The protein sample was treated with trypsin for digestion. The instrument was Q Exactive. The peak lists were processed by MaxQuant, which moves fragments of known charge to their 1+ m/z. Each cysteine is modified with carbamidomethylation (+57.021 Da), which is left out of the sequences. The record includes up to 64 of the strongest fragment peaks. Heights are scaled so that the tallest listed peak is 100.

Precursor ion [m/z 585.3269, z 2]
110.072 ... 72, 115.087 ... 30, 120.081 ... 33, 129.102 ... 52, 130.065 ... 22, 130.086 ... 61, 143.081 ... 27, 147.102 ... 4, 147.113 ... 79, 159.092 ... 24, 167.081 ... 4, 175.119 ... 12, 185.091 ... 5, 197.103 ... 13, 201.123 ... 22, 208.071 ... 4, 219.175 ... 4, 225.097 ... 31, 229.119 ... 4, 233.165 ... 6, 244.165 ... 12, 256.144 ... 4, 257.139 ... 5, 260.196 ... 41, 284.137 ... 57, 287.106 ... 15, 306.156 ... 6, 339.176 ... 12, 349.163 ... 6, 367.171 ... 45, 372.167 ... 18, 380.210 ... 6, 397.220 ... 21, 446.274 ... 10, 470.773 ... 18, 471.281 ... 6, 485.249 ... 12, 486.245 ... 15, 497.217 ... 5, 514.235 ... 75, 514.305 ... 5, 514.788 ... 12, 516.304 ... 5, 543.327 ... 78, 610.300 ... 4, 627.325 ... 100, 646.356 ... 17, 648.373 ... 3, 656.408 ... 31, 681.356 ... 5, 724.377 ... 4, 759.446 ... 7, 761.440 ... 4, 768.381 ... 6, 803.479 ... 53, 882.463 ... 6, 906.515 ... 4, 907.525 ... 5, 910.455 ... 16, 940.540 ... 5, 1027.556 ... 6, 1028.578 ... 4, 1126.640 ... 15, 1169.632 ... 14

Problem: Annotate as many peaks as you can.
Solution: y1 = 147.113, y2 = 260.196, y3 = 446.274, y4 = 543.327, y5 = 656.408, y6 = 803.479, y7 = 940.540, y7^2 = 470.773, b1 = 143.081, b3 = 367.171, b4 = 514.235, b5 = 627.325, b6 = 724.377, b7 = 910.455, y1-18 = 129.102, y1-17 = 130.086, b3-18 = 349.163, a1 = 115.087, a3 = 339.176, a4 = 486.245, a7 = 882.463, internal SH-28 = 197.103, internal SH = 225.097, internal PW-28 = 256.144, internal PW = 284.137, internal SHF = 372.167, internal LPW = 397.220, internal SHFL = 485.249, imm. H = 110.072, imm. F = 120.081, imm. W = 159.092

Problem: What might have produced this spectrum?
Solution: (+43.01)-VSHFLPWIK
Estimated probability: 0.90

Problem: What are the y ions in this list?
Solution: y1, y2, y3, y4, y5, y6 and y7.

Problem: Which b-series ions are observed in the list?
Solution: b1, b3, b4, b5, b6 and b7.

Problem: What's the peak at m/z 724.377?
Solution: The ion b6 gives the peak at m/z 724.377; it corresponds to the first 6 residues (VSHFLP), charge 1+.